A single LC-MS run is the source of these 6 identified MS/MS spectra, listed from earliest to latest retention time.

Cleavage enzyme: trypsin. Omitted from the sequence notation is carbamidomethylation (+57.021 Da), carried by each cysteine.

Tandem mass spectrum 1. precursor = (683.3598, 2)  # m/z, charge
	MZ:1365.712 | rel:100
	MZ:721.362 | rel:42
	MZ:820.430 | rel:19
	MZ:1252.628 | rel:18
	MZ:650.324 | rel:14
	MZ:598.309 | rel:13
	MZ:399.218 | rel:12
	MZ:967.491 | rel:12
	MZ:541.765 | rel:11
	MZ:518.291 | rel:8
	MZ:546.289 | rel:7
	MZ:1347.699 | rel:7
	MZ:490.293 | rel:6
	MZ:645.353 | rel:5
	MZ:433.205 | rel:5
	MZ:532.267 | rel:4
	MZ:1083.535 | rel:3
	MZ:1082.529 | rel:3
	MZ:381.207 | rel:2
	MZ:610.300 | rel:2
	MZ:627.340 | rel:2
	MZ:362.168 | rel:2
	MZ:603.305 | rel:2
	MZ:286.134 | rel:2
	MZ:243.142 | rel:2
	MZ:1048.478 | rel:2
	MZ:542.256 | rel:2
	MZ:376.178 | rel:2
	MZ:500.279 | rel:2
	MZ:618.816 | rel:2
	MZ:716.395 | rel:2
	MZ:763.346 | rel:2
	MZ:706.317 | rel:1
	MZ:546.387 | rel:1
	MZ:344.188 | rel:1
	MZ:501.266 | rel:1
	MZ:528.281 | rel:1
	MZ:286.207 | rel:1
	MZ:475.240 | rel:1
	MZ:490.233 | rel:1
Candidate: LGLDFVACTNKK
Estimated confidence: confident, 99%
Not ruled out: -
Mods: only the fixed ones | Precursor error: -5.2 ppm | Backbone bonds with an ion: 9 of 11
Assignments:
243.142 internal-NK
344.188 internal-TNK
362.168 internal-DFV
381.207 b4-H2O
399.218 b4
433.205 internal-GLDF
475.240 y8-H2O^2
490.293 y4
518.291 a5
528.281 b5-H2O
541.765 y9^2
546.289 b5
598.309 y10^2
610.300 b11^2
627.340 b6-H2O
645.353 b6
650.324 y5
716.395 b7
721.362 y6
820.430 y7
967.491 y8
1082.529 y9
1083.535 y9 13C
1252.628 y11
1365.712 precursor

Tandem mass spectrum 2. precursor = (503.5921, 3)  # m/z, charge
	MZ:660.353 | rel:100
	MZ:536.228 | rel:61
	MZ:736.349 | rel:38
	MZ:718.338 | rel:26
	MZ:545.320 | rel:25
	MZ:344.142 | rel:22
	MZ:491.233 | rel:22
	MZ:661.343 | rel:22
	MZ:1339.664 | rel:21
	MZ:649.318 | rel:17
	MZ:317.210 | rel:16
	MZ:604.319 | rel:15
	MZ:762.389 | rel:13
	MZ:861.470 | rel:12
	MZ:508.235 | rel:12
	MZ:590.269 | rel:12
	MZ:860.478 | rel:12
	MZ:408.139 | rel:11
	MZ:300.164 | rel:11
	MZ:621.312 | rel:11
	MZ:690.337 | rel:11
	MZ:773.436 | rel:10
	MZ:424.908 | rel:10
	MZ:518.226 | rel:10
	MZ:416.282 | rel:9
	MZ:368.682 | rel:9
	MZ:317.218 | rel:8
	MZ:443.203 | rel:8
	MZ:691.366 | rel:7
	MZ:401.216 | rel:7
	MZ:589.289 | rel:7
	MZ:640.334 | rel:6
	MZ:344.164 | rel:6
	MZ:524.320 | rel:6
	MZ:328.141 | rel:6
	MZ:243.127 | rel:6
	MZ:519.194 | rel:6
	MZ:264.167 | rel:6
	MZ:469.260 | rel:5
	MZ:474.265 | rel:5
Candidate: KYDEISIDEVVAK
Estimated confidence: confident, 99%
Not ruled out: -
Mods: none | Precursor error: -14.9 ppm | Backbone bonds with an ion: 7 of 12
Assignments:
264.167 a2
317.218 y3
344.142 internal-DEV
368.682 b6^2
408.139 internal-YDE
416.282 y4
508.235 a4
518.226 b4-H2O
536.228 b4
545.320 y5
649.318 b5
660.353 y6
718.338 b6-H2O
736.349 b6
773.436 y7
860.478 y8

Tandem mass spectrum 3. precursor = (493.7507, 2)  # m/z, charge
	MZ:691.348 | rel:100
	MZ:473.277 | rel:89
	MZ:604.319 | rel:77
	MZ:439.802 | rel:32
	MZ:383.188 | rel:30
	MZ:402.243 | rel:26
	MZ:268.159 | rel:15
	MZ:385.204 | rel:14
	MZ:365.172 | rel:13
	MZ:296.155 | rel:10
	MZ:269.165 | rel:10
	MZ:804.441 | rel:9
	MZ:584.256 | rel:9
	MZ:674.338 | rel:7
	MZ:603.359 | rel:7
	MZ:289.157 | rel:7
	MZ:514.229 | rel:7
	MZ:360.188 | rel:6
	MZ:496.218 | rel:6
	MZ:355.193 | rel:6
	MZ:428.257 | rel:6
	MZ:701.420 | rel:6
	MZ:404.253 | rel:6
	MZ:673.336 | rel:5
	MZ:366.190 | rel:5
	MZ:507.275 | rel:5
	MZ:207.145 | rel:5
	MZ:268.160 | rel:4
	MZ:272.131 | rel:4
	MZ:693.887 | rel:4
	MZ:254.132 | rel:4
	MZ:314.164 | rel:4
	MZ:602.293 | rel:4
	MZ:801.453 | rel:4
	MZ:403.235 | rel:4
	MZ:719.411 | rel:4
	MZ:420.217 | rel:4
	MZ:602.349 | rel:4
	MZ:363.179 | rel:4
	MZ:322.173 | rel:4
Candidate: [-17.0265]-QAISMALNR
Estimated confidence: confident, 99%
Not ruled out: -
Mods: cyclisation to pyroglutamate on the N-terminus | Precursor error: -14.8 ppm | Backbone bonds with an ion: 6 of 8
Assignments:
268.160 a3
272.131 y2-NH3
289.157 y2
296.155 b3
355.193 a4
365.172 b4-H2O
383.188 b4
402.243 y3
473.277 y4
496.218 b5-H2O
514.229 b5
604.319 y5
673.336 y6-H2O
691.348 y6
804.441 y7

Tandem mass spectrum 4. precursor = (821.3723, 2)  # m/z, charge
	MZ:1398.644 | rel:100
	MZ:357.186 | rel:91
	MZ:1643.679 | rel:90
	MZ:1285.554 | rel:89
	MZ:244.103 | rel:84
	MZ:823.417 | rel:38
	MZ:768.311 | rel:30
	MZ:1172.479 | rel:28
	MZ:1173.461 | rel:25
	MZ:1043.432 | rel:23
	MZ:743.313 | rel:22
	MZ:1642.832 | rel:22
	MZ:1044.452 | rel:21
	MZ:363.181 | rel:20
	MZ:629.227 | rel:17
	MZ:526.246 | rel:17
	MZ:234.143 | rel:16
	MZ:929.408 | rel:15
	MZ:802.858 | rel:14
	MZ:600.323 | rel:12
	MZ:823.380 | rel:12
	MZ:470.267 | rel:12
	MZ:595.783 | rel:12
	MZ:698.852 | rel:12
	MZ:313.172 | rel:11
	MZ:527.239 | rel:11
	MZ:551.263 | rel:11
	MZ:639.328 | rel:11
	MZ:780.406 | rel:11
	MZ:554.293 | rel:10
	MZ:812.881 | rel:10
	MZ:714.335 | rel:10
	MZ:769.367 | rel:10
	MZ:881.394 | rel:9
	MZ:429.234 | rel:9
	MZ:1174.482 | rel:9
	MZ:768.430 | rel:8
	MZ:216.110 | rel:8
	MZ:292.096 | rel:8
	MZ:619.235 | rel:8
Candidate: GWIIEDCEIYESK
Estimated confidence: confident, 99%
Not ruled out: -
Mods: only the fixed ones | Precursor error: -5.6 ppm | Backbone bonds with an ion: 9 of 12
Assignments:
216.110 a2
234.143 y2
244.103 b2
357.186 b3
363.181 y3
470.267 b4
526.246 y4
639.328 y5
714.335 b6
1043.432 y8
1172.479 y9
1285.554 y10
1398.644 y11

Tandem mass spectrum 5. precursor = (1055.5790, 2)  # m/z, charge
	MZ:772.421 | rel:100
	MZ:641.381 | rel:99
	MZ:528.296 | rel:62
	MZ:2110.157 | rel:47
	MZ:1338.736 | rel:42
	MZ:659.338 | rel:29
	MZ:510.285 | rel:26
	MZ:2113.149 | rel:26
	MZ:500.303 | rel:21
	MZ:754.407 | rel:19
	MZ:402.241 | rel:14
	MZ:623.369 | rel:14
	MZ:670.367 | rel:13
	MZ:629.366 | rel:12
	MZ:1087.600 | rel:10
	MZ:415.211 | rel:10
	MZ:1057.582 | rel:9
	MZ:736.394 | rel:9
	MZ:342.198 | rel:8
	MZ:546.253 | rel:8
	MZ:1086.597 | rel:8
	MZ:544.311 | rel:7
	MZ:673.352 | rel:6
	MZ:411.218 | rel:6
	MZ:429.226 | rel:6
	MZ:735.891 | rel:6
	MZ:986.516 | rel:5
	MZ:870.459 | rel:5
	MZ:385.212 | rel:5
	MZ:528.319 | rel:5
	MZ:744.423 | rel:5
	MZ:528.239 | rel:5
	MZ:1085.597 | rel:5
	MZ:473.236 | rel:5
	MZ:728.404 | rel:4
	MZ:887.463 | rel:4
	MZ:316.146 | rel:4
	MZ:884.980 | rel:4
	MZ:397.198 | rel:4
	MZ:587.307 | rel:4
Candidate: IIDSVLMPGVVVEEGAVVQR
Estimated confidence: probable, 90%
Not ruled out: -
Mods: none | Precursor error: -3.3 ppm | Backbone bonds with an ion: 10 of 19
Assignments:
316.146 internal-IDS
342.198 b3
385.212 y3-NH3
402.241 y3
411.218 b4-H2O
429.226 b4
500.303 a5
510.285 b5-H2O
528.296 b5
623.369 b6-H2O
629.366 y6
641.381 b6
744.423 a7
754.407 b7-H2O
772.421 b7
884.980 y17^2
887.463 y8
986.516 y9
1085.597 y10
1338.736 y13

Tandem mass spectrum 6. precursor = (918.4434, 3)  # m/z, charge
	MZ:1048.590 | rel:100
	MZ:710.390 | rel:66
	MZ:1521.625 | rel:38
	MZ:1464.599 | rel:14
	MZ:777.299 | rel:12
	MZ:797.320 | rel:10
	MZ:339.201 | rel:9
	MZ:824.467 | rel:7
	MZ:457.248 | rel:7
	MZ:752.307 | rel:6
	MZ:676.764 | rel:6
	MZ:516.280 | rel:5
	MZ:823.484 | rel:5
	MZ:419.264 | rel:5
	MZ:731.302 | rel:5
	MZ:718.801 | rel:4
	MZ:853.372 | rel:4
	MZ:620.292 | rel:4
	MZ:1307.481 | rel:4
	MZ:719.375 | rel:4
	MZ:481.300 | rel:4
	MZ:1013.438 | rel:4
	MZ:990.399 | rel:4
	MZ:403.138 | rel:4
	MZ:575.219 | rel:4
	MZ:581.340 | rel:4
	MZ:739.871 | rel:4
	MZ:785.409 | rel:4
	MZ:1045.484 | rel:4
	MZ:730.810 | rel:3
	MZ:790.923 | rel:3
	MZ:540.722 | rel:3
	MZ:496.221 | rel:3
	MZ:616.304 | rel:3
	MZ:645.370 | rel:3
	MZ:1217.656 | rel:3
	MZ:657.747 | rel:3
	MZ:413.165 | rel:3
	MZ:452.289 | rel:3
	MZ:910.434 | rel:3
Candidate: ANGCTAGVDNFEDLGALPQLPGVGPQR
Estimated confidence: probable, 90%
Not ruled out: -
Mods: only the fixed ones | Precursor error: -5.6 ppm | Backbone bonds with an ion: 10 of 26
Assignments:
339.201 internal-LPQ
403.138 b4
457.248 y4
516.280 y10-NH3^2
575.219 b6
581.340 y11^2
645.370 y13^2
710.390 y7
731.302 b8
823.484 y8
1048.590 y10
1464.599 b14
1521.625 b15